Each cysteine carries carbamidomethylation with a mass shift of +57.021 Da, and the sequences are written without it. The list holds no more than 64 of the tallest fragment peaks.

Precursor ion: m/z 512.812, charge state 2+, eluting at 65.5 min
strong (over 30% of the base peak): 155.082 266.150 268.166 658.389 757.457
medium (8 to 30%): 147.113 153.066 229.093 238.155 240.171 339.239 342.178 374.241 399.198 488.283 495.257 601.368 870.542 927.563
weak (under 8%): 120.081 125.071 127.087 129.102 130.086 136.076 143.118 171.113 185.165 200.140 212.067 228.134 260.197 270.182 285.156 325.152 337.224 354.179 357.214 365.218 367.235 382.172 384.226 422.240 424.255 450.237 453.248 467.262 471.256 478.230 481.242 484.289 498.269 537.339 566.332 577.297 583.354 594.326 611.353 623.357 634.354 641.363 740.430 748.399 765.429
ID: PGIVGLNNIK - 99%
PTMs: none
Share of listed intensity explained: 72%
Bond coverage: 9 of 9
Taxon: Homo sapiens
Neutral mass: 1023.609 Da
Annotation: y6 (658.389), y7 (757.457), b2 (155.082), b3 (268.166), y9 (927.563), y4 (488.283), y5 (601.368), NN internal (229.093), y8 (870.542), GLNN internal (399.198), a4 (339.239), y3 (374.241), y1 (147.113), a3 (240.171), LNN internal (342.178), y4-17 (471.256), b4 (367.235), y7-17 (740.430), y1-18 (129.102), a2 (127.087), y6-17 (641.363), y1-17 (130.086), y2 (260.197), y3-17 (357.214), LN internal (228.134), GI-28 internal (143.118), b8 (765.429), GLN internal (285.156), b8-17 (748.399), GI internal (171.113), LN-28 internal (200.140), b5 (424.255), b6 (537.339), GIV internal (270.182), VGLN internal (384.226), b7-17 (634.354)

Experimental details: The sample was prepared from Homo sapiens. Fragmentation = HCD.